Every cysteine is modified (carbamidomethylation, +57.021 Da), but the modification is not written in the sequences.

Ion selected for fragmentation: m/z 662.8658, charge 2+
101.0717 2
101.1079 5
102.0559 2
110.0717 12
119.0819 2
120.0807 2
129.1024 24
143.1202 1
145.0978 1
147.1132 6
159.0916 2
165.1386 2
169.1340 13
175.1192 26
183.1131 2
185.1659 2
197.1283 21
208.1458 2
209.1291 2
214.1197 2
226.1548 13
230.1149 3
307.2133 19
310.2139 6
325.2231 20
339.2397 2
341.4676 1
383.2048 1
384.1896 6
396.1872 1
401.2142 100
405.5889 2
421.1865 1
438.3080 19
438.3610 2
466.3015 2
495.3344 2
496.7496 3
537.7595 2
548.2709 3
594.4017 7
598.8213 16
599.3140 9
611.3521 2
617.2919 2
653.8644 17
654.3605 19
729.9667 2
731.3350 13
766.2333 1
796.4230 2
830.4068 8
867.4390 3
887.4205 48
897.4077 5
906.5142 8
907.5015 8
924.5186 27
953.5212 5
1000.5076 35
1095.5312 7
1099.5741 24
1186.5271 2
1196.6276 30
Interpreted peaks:
- y1, 175.1192
- y3, 401.2142
- y5, 617.2919
- y6, 731.3350
- y7, 830.4068
- y8, 887.4205
- y9, 1000.5076
- y10, 1099.5741
- y11, 1196.6276
- y11++, 598.8213
- b2, 226.1548
- b3, 325.2231
- b4, 438.3080
- b5, 495.3344
- b6, 594.4017
- b9, 924.5186
- y3-H2O, 383.2048
- y3-NH3, 384.1896
- b2-H2O, 208.1458
- b2-NH3, 209.1291
- b3-H2O, 307.2133
- b9-H2O, 906.5142
- b9-NH3, 907.5015
- a1, 101.1079
- p-H2O++, 653.8644
- p-NH3++, 654.3605
- int PV-CO, 169.1340
- int PV, 197.1283
- int VN, 214.1197
- int PVI, 310.2139
- int PVIGV, 466.3015
- imm E, 102.0559
Rank 1: KPVIGVNTDPER (99%)
Calculated mass: 1323.7147 Da
Precursor mass error: +1.8 ppm
Protein match: NAD kinase 2, mitochondrial (NADK2, Q4G0N4)
Protein positions: 176-187
Taxon: Homo sapiens

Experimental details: The sample is from Homo sapiens. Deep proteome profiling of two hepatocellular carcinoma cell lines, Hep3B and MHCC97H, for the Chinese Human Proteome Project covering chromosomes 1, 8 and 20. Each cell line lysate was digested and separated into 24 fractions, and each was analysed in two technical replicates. Experimental condition: run type: fraction series; strain: Hep3B; material: cells; health: hepatocellular carcinoma; method: Q Exactive, data-dependent LC-MS/MS; fraction: fraction 23. The fragments were produced by HCD.